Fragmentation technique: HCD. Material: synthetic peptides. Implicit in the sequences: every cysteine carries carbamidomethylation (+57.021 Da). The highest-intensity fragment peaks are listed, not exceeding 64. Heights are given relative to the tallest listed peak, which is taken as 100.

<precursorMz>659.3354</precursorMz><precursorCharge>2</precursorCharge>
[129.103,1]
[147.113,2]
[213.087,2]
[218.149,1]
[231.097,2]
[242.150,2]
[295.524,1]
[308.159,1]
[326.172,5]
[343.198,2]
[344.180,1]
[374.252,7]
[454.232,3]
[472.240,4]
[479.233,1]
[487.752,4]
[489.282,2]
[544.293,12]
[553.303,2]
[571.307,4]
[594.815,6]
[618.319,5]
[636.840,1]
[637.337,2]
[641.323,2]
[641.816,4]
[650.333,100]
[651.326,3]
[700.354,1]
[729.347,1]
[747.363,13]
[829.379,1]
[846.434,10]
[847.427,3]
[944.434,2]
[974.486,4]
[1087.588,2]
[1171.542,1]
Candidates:
  ETLQVEEDRAK (prob. 99%)
PTMs: none
Formula: C54H92N16O22
Calculated monoisotopic mass: 1316.6572 Da
Mass error: -0.7 ppm
Explained intensity: 92%
Bonds covered: 10 of 10
Observed mass: 1316.656 Da
Marked peaks: 147.113: y1 | 218.149: y2 | 374.252: y3 | 489.282: y4 | 618.319: y5 | 747.363: y6 | 846.434: y7 | 974.486: y8 | 487.752: y8²⁺ | 1087.588: y9 | 544.293: y9²⁺ | 594.815: y10²⁺ | 231.097: b2 | 344.180: b3 | 472.240: b4 | 571.307: b5 | 700.354: b6 | 829.379: b7 | 944.434: b8 | 1171.542: b10 | 129.103: y1-H2O | 729.347: y6-H2O | 479.233: y8-NH3²⁺ | 213.087: b2-H2O | 326.172: b3-H2O | 454.232: b4-H2O | 553.303: b5-H2O | 650.333: p-H2O²⁺ | 242.150: int. LQ | 343.198: int. TLQ